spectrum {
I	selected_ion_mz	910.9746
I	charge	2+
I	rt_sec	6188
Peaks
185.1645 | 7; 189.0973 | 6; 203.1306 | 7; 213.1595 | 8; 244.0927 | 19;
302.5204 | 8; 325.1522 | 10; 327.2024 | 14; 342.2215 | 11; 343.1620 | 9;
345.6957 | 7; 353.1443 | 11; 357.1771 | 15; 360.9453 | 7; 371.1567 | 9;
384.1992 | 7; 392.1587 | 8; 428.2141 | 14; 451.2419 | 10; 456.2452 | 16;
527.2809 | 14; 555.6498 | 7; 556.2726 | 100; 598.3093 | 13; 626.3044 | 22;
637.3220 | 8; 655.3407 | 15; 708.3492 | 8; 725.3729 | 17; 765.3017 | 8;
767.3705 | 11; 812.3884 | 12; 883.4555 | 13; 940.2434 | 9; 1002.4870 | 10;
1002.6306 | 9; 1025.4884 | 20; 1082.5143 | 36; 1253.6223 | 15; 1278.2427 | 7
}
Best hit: IVNELAVGPASDVPN[Ammonia-loss]GTGK
Posterior probability: 35%
Not ruled out: n/a
Fragment matches:
185.1645: a2+
213.1595: b2+
244.0927: int NE
325.1522: int VNE-H2O
327.2024: b3+
343.1620: int VNE
353.1443: int PN[Ammonia-loss]GT
357.1771: int NEL
371.1567: int PASD
428.2141: int NELA
456.2452: b4+
556.2726: y6+
655.3407: y7+
1025.4884: y11+
1082.5143: y12+

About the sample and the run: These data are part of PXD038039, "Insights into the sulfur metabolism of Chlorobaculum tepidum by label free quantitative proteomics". Organism(s): Chlorobaculum tepidum TLS. Conditions of this sample: material: whole cell lysate; time: 40 hours post incubation. The protease used was trypsin. Note that fragmentation was by HCD.